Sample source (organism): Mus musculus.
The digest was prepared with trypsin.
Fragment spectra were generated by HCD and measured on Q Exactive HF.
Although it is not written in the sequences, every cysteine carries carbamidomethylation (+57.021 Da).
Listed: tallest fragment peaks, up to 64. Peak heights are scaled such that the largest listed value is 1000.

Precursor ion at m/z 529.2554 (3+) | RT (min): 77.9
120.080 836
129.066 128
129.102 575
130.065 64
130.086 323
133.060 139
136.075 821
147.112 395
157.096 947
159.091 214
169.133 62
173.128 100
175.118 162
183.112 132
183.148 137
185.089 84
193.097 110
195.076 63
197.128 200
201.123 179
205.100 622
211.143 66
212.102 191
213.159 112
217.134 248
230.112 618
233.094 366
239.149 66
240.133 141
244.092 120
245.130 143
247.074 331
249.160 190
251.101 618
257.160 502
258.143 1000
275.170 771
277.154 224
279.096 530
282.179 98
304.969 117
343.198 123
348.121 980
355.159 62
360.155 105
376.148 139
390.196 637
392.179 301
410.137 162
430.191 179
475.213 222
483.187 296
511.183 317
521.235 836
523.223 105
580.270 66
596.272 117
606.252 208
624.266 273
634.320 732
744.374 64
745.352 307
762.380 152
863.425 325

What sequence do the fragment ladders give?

For the precursor at m/z 529.2554 in charge state 3+, the neutral mass is 1584.744 Da.

y ions: C-terminus first, starting mass water plus a proton (19.018):
y1 147.112: +128.094 = K
y2 275.170: +128.058 = Q
y3 390.196: +115.026 = D
y4 521.235: +131.039 = M
y5 634.320: +113.085 = L/I
y6 762.380: +128.060 = Q
y7 863.425: +101.045 = T
Last y -> MH+ (whole peptide): 722.33 = residues left unassigned

b series, N-terminal end first, starting from the mass of a proton (1.007):
b2 233.094: +232.087 = a gap, perhaps M + T
b3 348.121: +115.027 = D
b4 511.183: +163.062 = Y
b5 624.266: +113.083 = L/I

b 624.266 plus y 863.425 differs from the neutral mass plus two protons by 99.07 = V

So far the sequence reads <232.087>DYLVTQLMDQK, with masses in place of the unread parts. I and L are not distinguished.

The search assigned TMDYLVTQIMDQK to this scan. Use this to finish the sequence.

Gap 232.087 -> TM (232.088)
The whole peptide comes to 1584.753 Da, against 1584.744 measured.

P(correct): 0.99
Assigned peaks:
258.14  y2-NH3
348.12  b3
521.24  y4
136.08  Y immonium
275.17  y2
634.32  y5
390.20  y3
205.10  a2
230.11  internal TQ
251.10  internal DY-CO
129.10  y1-H2O
279.10  internal DY
257.16  y2-H2O
147.11  y1
233.09  b2
247.07  internal MD
863.43  y7
130.09  y1-NH3
511.18  b4
745.35  y6-NH3
392.18  internal DYL
483.19  a4
624.27  b5
217.13  internal IM-CO
277.15  internal YL
606.25  b5-H2O
212.10  internal TQ-H2O
249.16  internal YL-CO
201.12  internal VT
410.14  internal MDY
762.38  y6
245.13  internal IM
183.11  internal VT-H2O
343.20  internal TQI
244.09  internal DQ
596.27  a5
213.16  internal LV
523.22  internal MDYL
360.16  internal IMD
173.13  internal VT-CO
744.37  y6-H2O